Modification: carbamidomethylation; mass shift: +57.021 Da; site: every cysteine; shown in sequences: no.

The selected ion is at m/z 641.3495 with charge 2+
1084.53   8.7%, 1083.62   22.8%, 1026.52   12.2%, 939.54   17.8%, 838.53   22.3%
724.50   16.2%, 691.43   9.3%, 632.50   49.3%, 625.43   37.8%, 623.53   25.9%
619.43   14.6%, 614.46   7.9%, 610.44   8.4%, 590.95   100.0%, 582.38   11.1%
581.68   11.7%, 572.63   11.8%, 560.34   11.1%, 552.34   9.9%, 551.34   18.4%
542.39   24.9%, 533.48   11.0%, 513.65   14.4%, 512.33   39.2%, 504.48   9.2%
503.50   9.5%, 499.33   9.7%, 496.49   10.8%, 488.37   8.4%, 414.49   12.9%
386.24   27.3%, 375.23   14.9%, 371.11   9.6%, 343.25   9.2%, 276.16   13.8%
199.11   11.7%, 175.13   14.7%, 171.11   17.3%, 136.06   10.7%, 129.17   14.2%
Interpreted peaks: 175.13 -> y1, 276.16 -> y2, 375.23 -> y3, 512.33 -> y4, 625.43 -> y5, 724.50 -> y6, 838.53 -> y7, 939.54 -> y8, 1026.52 -> y9, 1083.62 -> y10, 542.39 -> y10²⁺, 590.95 -> y11²⁺, 199.11 -> b2, 343.25 -> b4, 533.48 -> y10-H2O²⁺, 171.11 -> a2, 632.50 -> p-H2O²⁺, 1084.53 -> y10 isotope
Peptide candidates:
1. TPGSTNVLHVTR (prob. 0.99)
Formula: C54H92N18O18 | Explained intensity: 62% | Bond coverage: 11 of 11 | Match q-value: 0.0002 | Measured neutral mass: 1280.684 Da | Stretches of unproven order: none

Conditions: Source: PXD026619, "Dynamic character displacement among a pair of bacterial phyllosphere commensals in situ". The study covers Rhizobium sp. Leaf68 and Sphingomonas sp. Leaf257. Two leaf commensal bacteria, Sphingomonas Leaf257 and Rhizobium Leaf68, were recovered from Arabidopsis phyllosphere after mono- or co-colonization and their proteomes compared. Growth on agar served as a reference to in planta conditions. The aim was to test whether co-occurrence shifts proteome allocation. The digest was prepared with trypsin. Which instrument and fragmentation? Orbitrap Fusion and HCD. The fragment scans are low resolution (about ±0.5 m/z).